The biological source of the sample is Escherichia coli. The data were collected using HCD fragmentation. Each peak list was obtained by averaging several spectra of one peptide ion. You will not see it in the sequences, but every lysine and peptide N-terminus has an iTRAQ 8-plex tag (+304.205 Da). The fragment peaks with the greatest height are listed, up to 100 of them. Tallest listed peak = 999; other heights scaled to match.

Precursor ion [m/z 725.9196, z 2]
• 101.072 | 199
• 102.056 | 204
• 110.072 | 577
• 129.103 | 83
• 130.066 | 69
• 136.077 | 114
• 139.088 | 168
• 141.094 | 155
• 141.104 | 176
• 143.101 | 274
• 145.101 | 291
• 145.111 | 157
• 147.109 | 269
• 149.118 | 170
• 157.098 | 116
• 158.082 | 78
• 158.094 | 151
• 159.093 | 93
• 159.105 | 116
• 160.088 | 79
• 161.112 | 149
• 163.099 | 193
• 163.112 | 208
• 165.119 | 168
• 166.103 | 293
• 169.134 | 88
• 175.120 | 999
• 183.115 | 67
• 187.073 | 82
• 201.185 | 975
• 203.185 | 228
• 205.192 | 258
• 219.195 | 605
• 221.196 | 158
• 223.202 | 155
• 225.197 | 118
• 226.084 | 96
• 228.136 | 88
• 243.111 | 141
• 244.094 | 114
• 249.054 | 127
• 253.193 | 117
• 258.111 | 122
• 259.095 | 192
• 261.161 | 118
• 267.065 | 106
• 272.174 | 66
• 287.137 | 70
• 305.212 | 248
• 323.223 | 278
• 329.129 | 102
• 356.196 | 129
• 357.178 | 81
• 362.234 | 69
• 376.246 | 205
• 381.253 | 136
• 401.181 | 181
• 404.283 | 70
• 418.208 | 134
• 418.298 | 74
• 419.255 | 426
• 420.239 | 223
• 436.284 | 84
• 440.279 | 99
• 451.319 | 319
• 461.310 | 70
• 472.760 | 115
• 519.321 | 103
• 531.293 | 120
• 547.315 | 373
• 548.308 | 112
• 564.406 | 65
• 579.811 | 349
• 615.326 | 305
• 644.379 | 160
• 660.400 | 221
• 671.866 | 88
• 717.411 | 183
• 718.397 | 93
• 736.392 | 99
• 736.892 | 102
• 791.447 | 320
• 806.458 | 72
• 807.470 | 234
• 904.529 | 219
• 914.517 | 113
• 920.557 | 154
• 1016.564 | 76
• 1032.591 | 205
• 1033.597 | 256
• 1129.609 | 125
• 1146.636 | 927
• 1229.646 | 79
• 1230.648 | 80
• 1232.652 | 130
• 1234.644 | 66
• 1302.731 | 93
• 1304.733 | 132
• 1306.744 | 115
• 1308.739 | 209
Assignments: 101.072 is Imm-Q, 102.056 is Imm-E, 158.094 is y1-NH3, 175.120 is y1, 287.137 is y2-NH3, 305.212 is whole tag, 357.178 is INE internal, 401.181 is y3-NH3, 418.208 is y3, 419.255 is b1, 519.321 is a2, 531.293 is y4, 547.315 is b2, 644.379 is y5, 660.400 is b3, 717.411 is prec-NH3²⁺, 791.447 is y6, 807.470 is b4, 904.529 is y7, 920.557 is b5, 1032.591 is y8, 1033.597 is y8 M+1
Best match: NQIFLINER - 99%
Chemical formula: C58[13C]7H107N18[15N]O18
Bond coverage: 7 of 8
Protein: Polyphosphate kinase (ppk, P0A7B1)
Residues the ladder does not order: N7-E8